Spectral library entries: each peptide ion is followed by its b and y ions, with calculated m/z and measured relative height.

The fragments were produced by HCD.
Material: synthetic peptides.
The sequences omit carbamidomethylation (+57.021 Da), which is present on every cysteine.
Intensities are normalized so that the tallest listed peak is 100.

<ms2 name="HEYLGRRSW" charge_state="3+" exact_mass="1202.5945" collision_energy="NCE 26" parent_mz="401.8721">
<mzs>205.097 267.109 292.129 331.180 378.693 387.722 430.172 448.230 456.744 469.254 500.260 533.775 543.256</mzs>
<intensities>2 10 1 1 1 2 7 2 3 39 2 100 1</intensities>
<label>"y1" "b2" "y2" "y5^2+" "b6^2+" "y6^2+" "b3" "y3" "b7^2+" "y7^2+" "b8^2+" "y8^2+" "b4"</label>
</ms2>

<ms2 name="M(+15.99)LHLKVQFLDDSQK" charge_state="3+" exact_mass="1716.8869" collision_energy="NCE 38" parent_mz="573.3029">
<mzs>147.113 261.127 275.171 362.203 369.720 398.186 477.230 507.284 511.270 540.272 563.826 592.257 604.320 621.339 639.365 660.862 678.853 705.341 729.391 738.433 852.410 866.492 980.468 1013.560 1079.537 1207.632 1320.716</mzs>
<intensities>97 23 25 96 8 87 65 11 52 10 6 100 11 11 23 8 10 81 14 10 65 11 10 4 17 13 4</intensities>
<label>"y1" "b2" "y2" "y3" "b6^2+" "b3" "y4" "b8^2+" "b4" "y9^2+" "b9^2+" "y5" "y10^2+" "b10^2+" "b5" "y11^2+" "b11^2+" "y6" "y12^2+" "b6" "y7" "b7" "y8" "b8" "y9" "y10" "y11"</label>
</ms2>

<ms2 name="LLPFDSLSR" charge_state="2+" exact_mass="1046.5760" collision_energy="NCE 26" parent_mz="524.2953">
<mzs>175.119 227.175 262.151 324.228 362.685 375.235 411.211 462.267 467.753 577.294 724.362 821.415 934.499</mzs>
<intensities>1 7 1 1 1 1 100 2 2 7 5 33 1</intensities>
<label>"y1" "b2" "y2" "b3" "y6^2+" "y3" "y7^2+" "y4" "y8^2+" "y5" "y6" "y7" "y8"</label>
</ms2>

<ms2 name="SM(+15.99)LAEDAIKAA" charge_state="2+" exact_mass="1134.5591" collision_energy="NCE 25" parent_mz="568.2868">
<mzs>161.092 235.075 289.187 348.159 402.271 419.196 451.253 473.308 488.244 523.763 524.771 548.238 588.335 663.265 717.378 734.303 788.415 847.387 901.499 975.482 1046.519</mzs>
<intensities>23 82 46 43 7 18 2 7 9 32 9 7 18 6 37 17 64 35 100 5 2</intensities>
<label>"y2" "b2" "y3" "b3" "y4" "b4" "y9^2+" "y5" "b9^2+" "b10^2+" "y10^2+" "b5" "y6" "b6" "y7" "b7" "y8" "b8" "y9" "b9" "b10"</label>
</ms2>

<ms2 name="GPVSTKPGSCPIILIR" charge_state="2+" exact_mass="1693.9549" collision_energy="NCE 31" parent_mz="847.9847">
<mzs>155.081 175.119 254.150 288.203 341.182 401.287 442.230 514.371 563.326 570.325 591.303 627.374 647.845 667.377 677.897 704.387 721.413 724.508 811.431 819.474 884.539 971.571 1028.592 1125.645 1181.598 1253.740 1294.682 1354.787 1407.766 1441.820 1520.850 1540.888</mzs>
<intensities>14 6 11 1 6 3 6 1 7 6 1 8 1 1 1 1 5 4 1 1 2 2 6 100 1 8 1 4 1 5 1 1</intensities>
<label>"b2" "y1" "b3" "y2" "b4" "y3" "b5" "y4" "y10^2+" "b6" "b12^2+" "y11^2+" "b13^2+" "b7" "y12^2+" "b14^2+" "y13^2+" "y6" "b9" "y15^2+" "y7" "y8" "y9" "y10" "b12" "y11" "b13" "y12" "b14" "y13" "b15" "y14"</label>
</ms2>

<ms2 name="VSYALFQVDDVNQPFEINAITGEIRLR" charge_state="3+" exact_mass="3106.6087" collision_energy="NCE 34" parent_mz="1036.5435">
<mzs>175.119 187.108 279.198 288.203 350.171 372.230 421.208 422.754 444.304 479.296 514.814 534.292 557.388 571.836 628.378 681.361 692.899 743.452 809.419 814.960 844.500 878.989 936.010 957.584 985.545 1028.621 1043.058 1100.572 1142.664 1150.106 1214.135 1255.748 1287.669 1344.211 1379.730 1384.791 1504.777 1628.912</mzs>
<intensities>29 16 3 8 36 4 47 9 3 4 3 13 17 6 11 6 7 3 5 43 6 14 34 4 95 4 77 88 5 77 52 10 100 33 15 2 3 7</intensities>
<label>"y1" "b2" "y4^2+" "y2" "b3" "y6^2+" "b4" "y7^2+" "y3" "y8^2+" "y9^2+" "b5" "y4" "y10^2+" "y11^2+" "b6" "y12^2+" "y6" "b7" "y14^2+" "y7" "y15^2+" "y16^2+" "y8" "y17^2+" "y9" "y18^2+" "y19^2+" "y10" "y20^2+" "y21^2+" "y11" "y22^2+" "y23^2+" "y24^2+" "y12" "y26^2+" "y14"</label>
</ms2>

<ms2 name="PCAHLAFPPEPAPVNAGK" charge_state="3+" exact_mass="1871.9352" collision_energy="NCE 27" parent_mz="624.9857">
<mzs>147.113 195.111 204.134 275.171 290.139 293.171 325.658 377.216 389.214 399.192 447.718 466.187 490.264 496.245 538.790 560.766 579.271 585.336 609.292 612.325 650.308 656.373 753.425 772.915 797.376 882.468 979.521 1076.573 1120.524</mzs>
<intensities>6 2 1 2 3 5 10 27 1 22 26 5 5 7 100 15 5 24 2 2 21 2 54 2 63 5 30 2 10</intensities>
<label>"y1" "y4^2+" "y2" "y3" "b5^2+" "y6^2+" "b6^2+" "y8^2+" "y4" "b7^2+" "b8^2+" "b4" "y10^2+" "b9^2+" "y11^2+" "b10^2+" "b5" "y6" "b11^2+" "y12^2+" "b6" "y7" "y8" "y15^2+" "b7" "y9" "y10" "y11" "b10"</label>
</ms2>

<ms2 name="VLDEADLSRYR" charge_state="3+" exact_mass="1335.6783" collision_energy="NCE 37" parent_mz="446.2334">
<mzs>175.119 213.160 247.645 291.161 338.182 347.703 405.217 440.735 505.257 562.770 581.315 619.312 694.399 809.426 880.464</mzs>
<intensities>68 12 2 7 19 100 11 32 62 63 6 32 5 6 5</intensities>
<label>"y1" "b2" "y3^2+" "y4^2+" "y2" "y5^2+" "y6^2+" "y7^2+" "y8^2+" "y9^2+" "y4" "y10^2+" "y5" "y6" "y7"</label>
</ms2>